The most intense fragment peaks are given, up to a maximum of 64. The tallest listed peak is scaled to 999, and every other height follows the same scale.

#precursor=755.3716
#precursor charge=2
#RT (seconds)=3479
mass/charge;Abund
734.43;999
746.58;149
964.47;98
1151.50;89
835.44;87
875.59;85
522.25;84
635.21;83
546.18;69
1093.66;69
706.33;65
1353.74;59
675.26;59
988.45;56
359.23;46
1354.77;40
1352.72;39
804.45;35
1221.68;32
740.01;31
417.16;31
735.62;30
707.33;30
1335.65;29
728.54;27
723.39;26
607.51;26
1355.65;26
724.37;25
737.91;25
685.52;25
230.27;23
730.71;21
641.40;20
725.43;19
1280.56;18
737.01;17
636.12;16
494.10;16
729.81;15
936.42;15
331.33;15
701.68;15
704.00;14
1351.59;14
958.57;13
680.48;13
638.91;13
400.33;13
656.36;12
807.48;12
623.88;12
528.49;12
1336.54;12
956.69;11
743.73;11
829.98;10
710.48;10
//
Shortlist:
1) [TMT6plex]-EYIAEQ[Deamidated]EQNR, 0.99
Molecular formula: C61[13C]4H101N16[15N]O24; Calculated mass: 1508.7310 Da; Mass error: -1.6 ppm; Matched intensity: 41%; Species: Paratrimastix pyriformis; Measured neutral mass: 1508.729 Da; Residues whose order the peaks leave open: none
Fragment matches:
ion	m/z
b1	359.23
y3	417.16
b2	522.25
y4	546.18
b3	635.21
b3 13C	636.12
y5	675.26
b4	706.33
b4 13C	707.33
precursor-H2O++	746.58
y6	804.45
b5	835.44
y7	875.59
b6	964.47
y8	988.45
b7	1093.66
y9	1151.50
b8	1221.68
b9	1335.65
b9 13C	1336.54

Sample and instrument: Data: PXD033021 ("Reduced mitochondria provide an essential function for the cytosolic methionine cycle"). Species: Paratrimastix pyriformis. Sample conditions: material: cells; tmt channels: differential centrifugation subcellular fractions (LOPIT). Protein digestion was performed with trypsin. Fragment spectra were generated by CID and measured on Orbitrap Fusion. Fragment masses are of low resolution, good to about 0.5 m/z.